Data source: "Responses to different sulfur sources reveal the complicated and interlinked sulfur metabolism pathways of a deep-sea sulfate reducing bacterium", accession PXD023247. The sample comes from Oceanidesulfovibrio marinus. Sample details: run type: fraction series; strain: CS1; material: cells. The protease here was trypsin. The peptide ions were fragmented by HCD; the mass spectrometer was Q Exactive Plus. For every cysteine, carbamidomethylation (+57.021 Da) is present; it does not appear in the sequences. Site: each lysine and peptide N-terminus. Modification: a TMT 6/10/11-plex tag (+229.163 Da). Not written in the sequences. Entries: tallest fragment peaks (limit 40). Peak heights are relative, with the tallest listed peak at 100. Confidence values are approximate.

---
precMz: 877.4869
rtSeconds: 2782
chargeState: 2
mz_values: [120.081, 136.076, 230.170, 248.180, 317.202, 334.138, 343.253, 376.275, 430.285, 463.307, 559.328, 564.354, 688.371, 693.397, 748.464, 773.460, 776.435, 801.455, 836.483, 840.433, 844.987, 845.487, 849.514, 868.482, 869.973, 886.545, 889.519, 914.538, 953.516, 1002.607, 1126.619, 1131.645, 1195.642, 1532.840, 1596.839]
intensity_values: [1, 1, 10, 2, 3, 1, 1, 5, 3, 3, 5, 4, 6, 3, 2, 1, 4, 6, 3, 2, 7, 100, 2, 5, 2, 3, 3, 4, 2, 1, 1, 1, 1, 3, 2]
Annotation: 376.275 y1, 463.307 y2, 564.354 y3, 693.397 y4, 840.433 y5, 953.516 y6, 1195.642 y8, 317.202 b1, 430.285 b2, 559.328 b3, 688.371 b4, 801.455 b5, 914.538 b6, 776.435 y5-CH4SO, 889.519 y6-CH4SO, 1002.607 y7-CH4SO, 1131.645 y8-CH4SO, 1126.619 b8-CH4SO, 773.460 a5, 886.545 a6, 845.487 precursor-CH4SO++, 868.482 precursor-H2O++, 230.170 cleaved tag
ID: SLEEIIM(+15.99)ETSK
Reliability: near certain
Chemical formula: C70[13C]8H134N14[15N]2O26S
Precursor error: +0.4 ppm
Explained intensity: 87%
Bond coverage: 10 of 10
Precursor neutral mass: 1752.959 Da